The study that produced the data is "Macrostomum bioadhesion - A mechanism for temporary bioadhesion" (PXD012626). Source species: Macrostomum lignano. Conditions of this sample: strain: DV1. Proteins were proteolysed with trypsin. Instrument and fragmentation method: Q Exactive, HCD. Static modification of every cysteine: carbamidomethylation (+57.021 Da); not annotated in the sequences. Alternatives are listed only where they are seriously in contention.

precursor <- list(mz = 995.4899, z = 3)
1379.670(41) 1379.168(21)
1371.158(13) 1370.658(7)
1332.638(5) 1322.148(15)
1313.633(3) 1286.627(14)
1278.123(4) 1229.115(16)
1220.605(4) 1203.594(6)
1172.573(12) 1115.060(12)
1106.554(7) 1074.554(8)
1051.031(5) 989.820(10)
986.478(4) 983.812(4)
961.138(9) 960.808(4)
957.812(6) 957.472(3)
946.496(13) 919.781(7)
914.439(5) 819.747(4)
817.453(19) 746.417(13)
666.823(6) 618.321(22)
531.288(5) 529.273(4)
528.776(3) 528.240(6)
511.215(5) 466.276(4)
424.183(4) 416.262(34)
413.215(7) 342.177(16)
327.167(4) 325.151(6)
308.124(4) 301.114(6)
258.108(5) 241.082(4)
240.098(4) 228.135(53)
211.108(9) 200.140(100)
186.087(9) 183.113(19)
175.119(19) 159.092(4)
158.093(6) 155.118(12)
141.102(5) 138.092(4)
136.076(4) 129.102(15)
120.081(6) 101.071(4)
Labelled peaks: y1 at 175.119, y3 at 416.262, y4 at 531.288, y5 at 618.321, y6 at 746.417, y7 at 817.453, y8 at 946.496, y9 at 1074.554, y10 at 1203.594, y11 at 1332.638, y11^2+ at 666.823, y17^2+ at 1051.031, y18^2+ at 1115.060, y19^2+ at 1172.573, y20^2+ at 1229.115, y21^2+ at 1286.627, y22^2+ at 1322.148, y23^2+ at 1379.168, y23^3+ at 919.781, y24^3+ at 957.472, b2 at 228.135, b3 at 342.177, b4 at 413.215, b5 at 528.240, y1-17 at 158.093, y9-18^2+ at 528.776, y18-17^2+ at 1106.554, y20-17^2+ at 1220.605, y21-17^2+ at 1278.123, y22-17^2+ at 1313.633, y23-17^2+ at 1370.658, b2-17 at 211.108, b3-17 at 325.151, b5-17 at 511.215, a2 at 200.140, p-17^3+ at 989.820, int(NA) at 186.087, int(EQ-18) at 240.098, int(EQ) at 258.108, int(NAD) at 301.114, immonium Q at 101.071, y9-18^2+ iso1 at 529.273, y24^3+ iso1 at 957.812, y23-17^2+ iso1 at 1371.158, y23^2+ iso1 at 1379.670
Sequence: NLNADLDQLREQLEEEQEAKSDLQR - 0.50; else NLNADLDQIREQLEEEQEAKSDLQR - 0.50
Neutral mass: 2983.448 Da